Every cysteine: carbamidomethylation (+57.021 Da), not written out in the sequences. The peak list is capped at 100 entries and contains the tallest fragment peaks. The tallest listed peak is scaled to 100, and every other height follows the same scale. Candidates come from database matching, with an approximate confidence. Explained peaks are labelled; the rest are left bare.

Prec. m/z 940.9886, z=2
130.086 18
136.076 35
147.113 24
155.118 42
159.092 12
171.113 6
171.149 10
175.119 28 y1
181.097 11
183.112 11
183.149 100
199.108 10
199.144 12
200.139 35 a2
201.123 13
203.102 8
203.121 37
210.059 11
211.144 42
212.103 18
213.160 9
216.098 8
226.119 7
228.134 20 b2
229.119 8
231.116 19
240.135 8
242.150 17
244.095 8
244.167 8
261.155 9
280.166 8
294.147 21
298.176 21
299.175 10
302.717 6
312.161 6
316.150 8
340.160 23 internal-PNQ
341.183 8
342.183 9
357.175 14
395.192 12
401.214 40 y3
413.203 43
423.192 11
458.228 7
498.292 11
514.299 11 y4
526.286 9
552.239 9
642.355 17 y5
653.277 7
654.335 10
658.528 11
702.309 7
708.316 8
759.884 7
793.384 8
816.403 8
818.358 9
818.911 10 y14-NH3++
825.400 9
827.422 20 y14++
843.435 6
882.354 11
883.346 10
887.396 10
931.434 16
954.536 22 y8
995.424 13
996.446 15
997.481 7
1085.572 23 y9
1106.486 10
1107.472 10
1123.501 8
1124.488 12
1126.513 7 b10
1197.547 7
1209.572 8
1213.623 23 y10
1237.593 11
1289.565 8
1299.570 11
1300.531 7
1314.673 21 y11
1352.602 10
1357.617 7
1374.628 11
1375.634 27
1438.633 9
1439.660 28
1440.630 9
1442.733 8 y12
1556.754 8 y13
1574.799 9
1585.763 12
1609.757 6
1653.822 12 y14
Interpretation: NLPNQTQMAQIQLPER
Confidence in the match: 0.99
Next best: n/a
Modified residues: none
Chemical formula: C79H133N25O26S
Calculated mass: 1879.9574 Da
Precursor mass error: +2.8 ppm
Share of listed intensity explained: 22%
Neutral mass: 1879.963 Da
Order taken from the database: N1-L2, A9-Q10, P14-E15

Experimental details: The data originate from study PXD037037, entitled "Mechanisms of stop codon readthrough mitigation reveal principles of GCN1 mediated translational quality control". Species in the dataset: Caenorhabditis elegans and Homo sapiens. Enzyme: trypsin. Acquisition details: instrument Q Exactive HF, fragmentation HCD.